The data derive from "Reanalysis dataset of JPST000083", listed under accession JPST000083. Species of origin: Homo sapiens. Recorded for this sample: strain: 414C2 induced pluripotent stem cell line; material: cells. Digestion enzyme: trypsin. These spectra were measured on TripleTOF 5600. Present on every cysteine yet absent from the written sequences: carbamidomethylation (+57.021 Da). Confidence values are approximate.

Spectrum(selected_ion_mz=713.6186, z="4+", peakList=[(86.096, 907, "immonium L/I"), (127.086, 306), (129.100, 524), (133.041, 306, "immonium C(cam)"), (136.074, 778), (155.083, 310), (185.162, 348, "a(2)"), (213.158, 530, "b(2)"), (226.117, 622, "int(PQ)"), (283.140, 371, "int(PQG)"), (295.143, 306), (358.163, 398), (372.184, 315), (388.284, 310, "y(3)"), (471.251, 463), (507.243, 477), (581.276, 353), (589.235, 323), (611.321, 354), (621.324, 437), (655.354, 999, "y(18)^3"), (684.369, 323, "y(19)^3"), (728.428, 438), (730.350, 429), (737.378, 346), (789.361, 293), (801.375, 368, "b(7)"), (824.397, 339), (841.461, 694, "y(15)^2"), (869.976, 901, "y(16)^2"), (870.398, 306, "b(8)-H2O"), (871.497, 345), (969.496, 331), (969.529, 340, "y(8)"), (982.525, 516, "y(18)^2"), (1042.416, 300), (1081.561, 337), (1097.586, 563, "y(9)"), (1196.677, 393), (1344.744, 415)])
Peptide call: VLEEVCASPQGPGALFVQSHLEDLKK (fairly confident)
Chemical formula: C126H203N33O40S
Calculated monoisotopic mass: 2850.4586 Da
Intensity explained: 47%
Bonds covered: 8 of 25
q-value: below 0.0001
Protein match: RRP12-like protein (RRP12, Q5JTH9)
Protein's organism: Homo sapiens